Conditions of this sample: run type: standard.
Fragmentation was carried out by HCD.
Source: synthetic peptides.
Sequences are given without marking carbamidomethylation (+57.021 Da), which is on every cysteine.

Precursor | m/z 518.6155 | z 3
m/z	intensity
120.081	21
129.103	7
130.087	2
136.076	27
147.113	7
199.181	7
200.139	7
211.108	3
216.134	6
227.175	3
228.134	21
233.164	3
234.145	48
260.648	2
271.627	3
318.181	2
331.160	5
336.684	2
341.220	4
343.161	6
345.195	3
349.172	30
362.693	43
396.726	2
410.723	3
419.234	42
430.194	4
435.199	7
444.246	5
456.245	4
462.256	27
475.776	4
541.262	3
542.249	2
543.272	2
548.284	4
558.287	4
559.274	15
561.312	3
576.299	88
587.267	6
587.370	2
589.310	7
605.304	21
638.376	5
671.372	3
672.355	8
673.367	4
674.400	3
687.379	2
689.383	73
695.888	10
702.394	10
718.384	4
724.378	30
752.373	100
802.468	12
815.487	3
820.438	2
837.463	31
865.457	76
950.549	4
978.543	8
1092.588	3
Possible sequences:
- YDRLGFLLNLDSK	99%
Modifications: none | Chemical formula: C71H112N18O21 | Calculated monoisotopic mass: 1552.8249 Da | Mass error: -0.2 ppm | Explained intensity: 83% | Bonds covered: 12 of 12 | Observed mass: 1552.825 Da | Order not shown by the fragments: none
Ion assignments:
mz,ion
147.113,y1
234.145,y2
349.172,y3
462.256,y4
576.299,y5
689.383,y6
345.195,y6++
802.468,y7
638.376,y11++
695.888,y12++
435.199,b3
548.284,b4
605.304,b5
752.373,b6
865.457,b7
978.543,b8
1092.588,b9
129.103,y1-H2O
130.087,y1-NH3
216.134,y2-H2O
331.160,y3-H2O
444.246,y4-H2O
558.287,y5-H2O
559.274,y5-NH3
671.372,y6-H2O
672.355,y6-NH3
336.684,y6-NH3++
687.379,y12-NH3++
724.378,a6
837.463,a7
950.549,a8
199.181,internal LL-CO
200.139,internal LN-CO
227.175,internal LL
228.134,internal LN
318.181,internal LGF
341.220,internal LLN
343.161,internal NLD
430.194,internal NLDS
456.245,internal LNLD
120.081,imm F
136.076,imm Y